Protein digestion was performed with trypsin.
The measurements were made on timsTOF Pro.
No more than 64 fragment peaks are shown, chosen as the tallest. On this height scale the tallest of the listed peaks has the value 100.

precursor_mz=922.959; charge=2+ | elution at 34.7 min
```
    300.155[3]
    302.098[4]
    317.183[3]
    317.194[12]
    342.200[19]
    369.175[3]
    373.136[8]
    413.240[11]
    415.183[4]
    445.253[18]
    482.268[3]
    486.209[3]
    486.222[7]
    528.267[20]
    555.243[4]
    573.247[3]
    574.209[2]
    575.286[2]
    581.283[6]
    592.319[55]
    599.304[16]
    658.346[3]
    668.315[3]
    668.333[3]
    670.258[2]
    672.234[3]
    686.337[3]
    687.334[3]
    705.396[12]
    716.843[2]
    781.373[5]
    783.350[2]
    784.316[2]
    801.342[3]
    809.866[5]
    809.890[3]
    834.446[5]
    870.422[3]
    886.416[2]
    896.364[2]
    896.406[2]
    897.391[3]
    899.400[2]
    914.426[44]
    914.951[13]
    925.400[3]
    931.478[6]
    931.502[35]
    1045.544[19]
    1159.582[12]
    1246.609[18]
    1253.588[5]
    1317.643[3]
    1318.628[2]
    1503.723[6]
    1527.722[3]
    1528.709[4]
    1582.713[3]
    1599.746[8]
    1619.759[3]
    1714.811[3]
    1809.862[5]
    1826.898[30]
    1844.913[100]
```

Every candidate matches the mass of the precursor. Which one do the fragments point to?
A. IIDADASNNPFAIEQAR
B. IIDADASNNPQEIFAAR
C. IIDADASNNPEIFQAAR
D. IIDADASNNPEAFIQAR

(C)
A count of matched b and y ions gives 16 for A, 18 for B, 22 for C and 17 for D.

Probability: 99%
Fragment matches: {"int IDA": 300.16, "int DAD": 302.10, "y_3": 317.19, "b_3": 342.20, "int DADA": 373.14, "b_4": 413.24, "int IDAD": 415.18, "y_4": 445.25, "b_5": 528.27, "y_5-NH3": 575.29, "b_6-H2O": 581.28, "y_5": 592.32, "b_6": 599.30, "b_7-H2O": 668.33, "b_7": 686.34, "y_6": 705.40, "y_13++": 716.84, "b_8-NH3": 783.35, "y_15++": 809.87, "y_7": 834.45, "b_9-H2O": 896.41, "b_9-NH3": 897.39, "b_9": 914.43, "y_8": 931.50, "y_9": 1045.54, "y_10": 1159.58, "y_11": 1246.61, "b_12": 1253.59, "y_12": 1317.64, "y_14": 1503.72, "b_14": 1528.71, "b_15-NH3": 1582.71, "b_15": 1599.75, "y_16-NH3": 1714.81, "p": 1844.91}